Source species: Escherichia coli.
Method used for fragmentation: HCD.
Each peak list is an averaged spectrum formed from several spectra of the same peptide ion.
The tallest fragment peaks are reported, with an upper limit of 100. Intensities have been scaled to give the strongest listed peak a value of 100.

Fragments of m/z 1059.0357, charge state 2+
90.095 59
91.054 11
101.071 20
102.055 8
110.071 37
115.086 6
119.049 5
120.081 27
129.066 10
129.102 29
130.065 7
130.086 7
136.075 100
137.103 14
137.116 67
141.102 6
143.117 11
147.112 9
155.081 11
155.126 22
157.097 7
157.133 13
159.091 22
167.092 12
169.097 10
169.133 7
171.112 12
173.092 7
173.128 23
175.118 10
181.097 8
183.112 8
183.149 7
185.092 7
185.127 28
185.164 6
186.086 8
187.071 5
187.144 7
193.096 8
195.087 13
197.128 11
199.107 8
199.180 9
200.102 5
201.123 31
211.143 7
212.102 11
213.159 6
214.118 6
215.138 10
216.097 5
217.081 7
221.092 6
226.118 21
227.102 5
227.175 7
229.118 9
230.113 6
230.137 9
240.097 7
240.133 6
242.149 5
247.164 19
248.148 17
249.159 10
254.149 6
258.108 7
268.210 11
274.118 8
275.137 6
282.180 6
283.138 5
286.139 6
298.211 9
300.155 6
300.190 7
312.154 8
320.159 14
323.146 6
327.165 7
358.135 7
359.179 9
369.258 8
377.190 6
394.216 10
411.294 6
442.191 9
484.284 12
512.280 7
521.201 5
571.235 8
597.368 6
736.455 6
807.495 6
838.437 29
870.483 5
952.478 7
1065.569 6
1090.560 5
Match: VGYINDQYVLNPTQDELK[+8.0142], probability 90%
Elemental formula: C88[13C]6H145N21[15N]2O32
Matched intensity: 27%
Cleavages seen: 8 of 17
Taxon: Escherichia coli
Order taken from the database: V1-G2, I4-V9, P12-Q14, D15-E16
Assignments:
ion	m/z
imm Q	101.071
imm E	102.055
a(2)	129.102
imm Y	136.075
y(1)-H2O	137.116
y(1)	155.126
b(2)	157.097
y(2)	268.210
b(3)	320.159
y(4)	512.280
y(7)	838.437
y(8)	952.478
y(9)	1065.569